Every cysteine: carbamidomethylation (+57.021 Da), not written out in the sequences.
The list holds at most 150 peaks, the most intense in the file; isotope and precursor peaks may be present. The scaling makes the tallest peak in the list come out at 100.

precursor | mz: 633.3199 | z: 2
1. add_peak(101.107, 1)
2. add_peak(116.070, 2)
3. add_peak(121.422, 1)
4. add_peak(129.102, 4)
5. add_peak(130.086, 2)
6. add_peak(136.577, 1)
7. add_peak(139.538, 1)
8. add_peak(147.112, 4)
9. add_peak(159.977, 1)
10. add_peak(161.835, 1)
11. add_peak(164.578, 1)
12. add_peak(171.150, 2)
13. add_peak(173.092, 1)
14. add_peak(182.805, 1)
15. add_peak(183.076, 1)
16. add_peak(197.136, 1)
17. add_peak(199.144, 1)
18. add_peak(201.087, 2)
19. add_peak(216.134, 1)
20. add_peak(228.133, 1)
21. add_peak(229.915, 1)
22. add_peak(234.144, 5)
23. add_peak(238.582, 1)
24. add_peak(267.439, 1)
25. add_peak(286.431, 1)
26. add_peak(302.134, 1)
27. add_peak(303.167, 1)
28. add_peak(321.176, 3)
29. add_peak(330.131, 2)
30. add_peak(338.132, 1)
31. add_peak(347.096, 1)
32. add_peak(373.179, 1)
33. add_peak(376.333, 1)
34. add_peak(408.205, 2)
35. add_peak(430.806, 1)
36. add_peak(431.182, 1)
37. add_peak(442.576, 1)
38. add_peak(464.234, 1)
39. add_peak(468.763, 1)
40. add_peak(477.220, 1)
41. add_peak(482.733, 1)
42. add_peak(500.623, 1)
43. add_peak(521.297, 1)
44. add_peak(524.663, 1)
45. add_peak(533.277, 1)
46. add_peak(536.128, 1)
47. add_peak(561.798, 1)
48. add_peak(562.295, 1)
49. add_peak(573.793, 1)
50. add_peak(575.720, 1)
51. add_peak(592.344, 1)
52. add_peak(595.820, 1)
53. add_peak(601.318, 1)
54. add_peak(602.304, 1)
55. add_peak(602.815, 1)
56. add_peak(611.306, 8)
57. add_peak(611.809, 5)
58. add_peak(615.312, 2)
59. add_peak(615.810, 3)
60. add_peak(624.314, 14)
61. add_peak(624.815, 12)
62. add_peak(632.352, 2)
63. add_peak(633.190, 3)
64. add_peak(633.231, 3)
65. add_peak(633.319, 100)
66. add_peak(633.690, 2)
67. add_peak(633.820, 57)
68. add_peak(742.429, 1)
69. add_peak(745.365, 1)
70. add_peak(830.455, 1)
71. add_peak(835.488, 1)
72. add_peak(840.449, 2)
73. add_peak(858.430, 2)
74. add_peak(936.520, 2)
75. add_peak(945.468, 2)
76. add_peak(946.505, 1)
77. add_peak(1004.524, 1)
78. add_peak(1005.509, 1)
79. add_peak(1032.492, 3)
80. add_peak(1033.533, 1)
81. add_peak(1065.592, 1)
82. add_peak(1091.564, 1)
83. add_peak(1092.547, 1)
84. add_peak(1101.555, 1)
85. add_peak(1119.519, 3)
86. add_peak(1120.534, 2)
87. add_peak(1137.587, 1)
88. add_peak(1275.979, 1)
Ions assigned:
  147.112 y1 +K
  234.144 y2 +S
  321.176 y3 +S
  408.205 y4 +S
  521.297 y5 +L
  936.520 y9
  468.763 y9(2+)
  533.277 y10(2+) +E
  561.798 y11(2+) +G
  201.087 b2 +[Acetyl]-TG
  330.131 b3 +E
  431.182 b4 +T
  373.179 b7(2+) +SRA
  858.430 b8 +L
  945.468 b9 +S
  1032.492 b10 +S
  1119.519 b11 +S
  129.102 y1-H2O
  130.086 y1-NH3
  216.134 y2-H2O
  303.167 y3-H2O
  183.076 b2-H2O
  464.234 b9-H2O(2+)
  116.070 a1
  173.092 a2
  302.134 a3
  624.314 p-H2O(2+)
  633.319 p(2+)
  101.107 immonium K
  562.295 y11(2+) M+1
  624.815 p-H2O(2+) M+1
  633.820 p(2+) M+1
Rank 1: [Acetyl]-TGETSRALSSSK [99%]
PTMs: acetylation on the N-terminus; Elemental formula: C50H88N16O22; Monoisotopic mass: 1264.6259 Da; Intensity explained: 79%; Species: Homo sapiens; Measured neutral mass: 1264.625 Da; Stretches of unproven order: S5-A7

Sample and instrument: The sample was obtained from Homo sapiens. Peptides were produced with trypsin as the protease. Frag. method: HCD.